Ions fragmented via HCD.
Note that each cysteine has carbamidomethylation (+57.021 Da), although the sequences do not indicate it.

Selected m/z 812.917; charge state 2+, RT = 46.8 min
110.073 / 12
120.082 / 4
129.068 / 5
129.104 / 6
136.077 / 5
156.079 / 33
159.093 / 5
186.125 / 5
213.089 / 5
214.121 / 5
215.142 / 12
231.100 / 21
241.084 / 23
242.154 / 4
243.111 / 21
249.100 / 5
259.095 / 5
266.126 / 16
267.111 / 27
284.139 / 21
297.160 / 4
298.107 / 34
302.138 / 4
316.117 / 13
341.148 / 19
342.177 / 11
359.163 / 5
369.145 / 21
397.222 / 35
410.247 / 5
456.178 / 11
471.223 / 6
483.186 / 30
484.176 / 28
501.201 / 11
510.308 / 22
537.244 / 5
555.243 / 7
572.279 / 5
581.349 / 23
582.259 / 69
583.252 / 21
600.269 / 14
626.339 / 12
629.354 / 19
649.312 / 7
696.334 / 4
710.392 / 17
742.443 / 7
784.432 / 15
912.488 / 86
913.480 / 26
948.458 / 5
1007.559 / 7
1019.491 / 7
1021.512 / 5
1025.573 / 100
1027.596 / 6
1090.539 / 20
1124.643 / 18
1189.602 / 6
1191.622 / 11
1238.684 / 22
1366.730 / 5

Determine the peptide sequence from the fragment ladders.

The precursor at m/z 812.917 with charge 2+ has a neutral mass of 1623.819 Da.

In the y series, reading runs from the C-terminus and begins at water plus a proton (19.018):
y1 156.079: +137.061 = H
y2 284.139: +128.060 = Q
y3 397.222: +113.083 = L/I
y4 510.308: +113.086 = L/I
y5 581.349: +71.041 = A
y6 710.392: +129.043 = E
y8 912.488: +202.096 = a gap (could be A + M, or T + T, in either order)
y9 1025.573: +113.085 = L/I
y10 1124.643: +99.070 = V
y11 1238.684: +114.041 = N
Step from the last y ion to MH+: 386.14 = an open gap

Start at 1.007 (a proton) and follow the b series from the N-terminus:
b2 259.095: +258.088 = possibly E + E
b3 316.117: +57.022 = G
b5 501.201: +185.084 = a gap (could be A + N, or G + Q, in either order)
b6 600.269: +99.068 = V

Between the cleavages of b 316.117 and y 1238.684, by the precursor mass: 71.03 = A

That gives [258.088 Da]GANVL[202.096 Da]EALLQH; these steps do not settle the rest. L is written for L/I.

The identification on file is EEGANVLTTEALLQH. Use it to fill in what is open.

- EE: calculated 258.085, observed 258.088
- TT: calculated 202.095, observed 202.096
Whole peptide: calculated 1623.810 Da, measured 1623.819.

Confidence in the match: 0.99
Fragment assignments: 1025.573 [y9] | 912.488 [y8] | 582.259 [b6-H2O] | 397.222 [y3] | 298.107 [b3-H2O] | 156.079 [y1] | 483.186 [b5-H2O] | 484.176 [b5-NH3] | 267.111 [y2-NH3] | 581.349 [y5] | 241.084 [b2-H2O] | 510.308 [y4] | 1238.684 [y11] | 369.145 [b4-H2O] | 243.111 [internal GAN] | 231.100 [a2] | 284.139 [y2] | 1124.643 [y10] | 710.392 [y6] | 266.126 [y2-H2O] | 600.269 [b6] | 316.117 [b3] | 215.142 [internal LT] | 110.073 [immonium H] | 501.201 [b5] | 1007.559 [y9-H2O] | 214.121 [internal NV] | 186.125 [internal NV-CO] | 129.068 [internal GA] | 259.095 [b2] | 696.334 [b7-NH3] | 242.154 [internal LQ] | 302.138 [internal TEA]